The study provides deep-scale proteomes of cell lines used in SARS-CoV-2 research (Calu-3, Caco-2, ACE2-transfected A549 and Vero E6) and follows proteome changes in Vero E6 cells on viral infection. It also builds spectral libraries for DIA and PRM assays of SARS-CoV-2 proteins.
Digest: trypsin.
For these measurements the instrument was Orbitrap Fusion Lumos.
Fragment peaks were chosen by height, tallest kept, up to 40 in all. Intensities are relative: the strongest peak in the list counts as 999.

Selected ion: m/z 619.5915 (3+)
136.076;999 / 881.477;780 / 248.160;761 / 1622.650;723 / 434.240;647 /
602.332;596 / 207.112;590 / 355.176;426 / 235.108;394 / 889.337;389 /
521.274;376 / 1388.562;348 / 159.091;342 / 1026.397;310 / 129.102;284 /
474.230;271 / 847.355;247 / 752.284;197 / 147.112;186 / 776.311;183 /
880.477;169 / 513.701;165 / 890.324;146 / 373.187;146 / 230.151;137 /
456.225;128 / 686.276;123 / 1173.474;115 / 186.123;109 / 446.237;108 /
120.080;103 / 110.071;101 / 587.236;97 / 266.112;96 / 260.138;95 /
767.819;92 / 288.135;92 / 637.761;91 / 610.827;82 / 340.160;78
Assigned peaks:
| m/z | ion |
|---|---|
| 136.076 | Imm-Y |
| 1622.650 | y12 |
| 207.112 | a2 |
| 235.108 | b2 |
| 889.337 | y6 |
| 1388.562 | y10 |
| 1026.397 | y7 |
| 847.355 | y13²⁺ |
| 752.284 | y5 |
| 776.311 | y11²⁺ |
| 513.701 | y7²⁺ |
| 686.276 | y10-NH3²⁺ |
| 1173.474 | y8 |
| 120.080 | Imm-F |
| 110.071 | Imm-H |
| 587.236 | y8²⁺ |
| 288.135 | b3-H2O |
| 637.761 | y9²⁺ |
Suggested sequence: YAAYNTFHHC[Carbamidomethyl]EQC[Carbamidomethyl]R
Est. probability: 99%
Other contenders: none
PTMs: carbamidomethylation on C10 and carbamidomethylation on C13
Formula: C79H109N25O24S2
Theoretical neutral mass: 1855.7519 Da
Cleavages seen: 9 of 13
Neutral mass: 1855.753 Da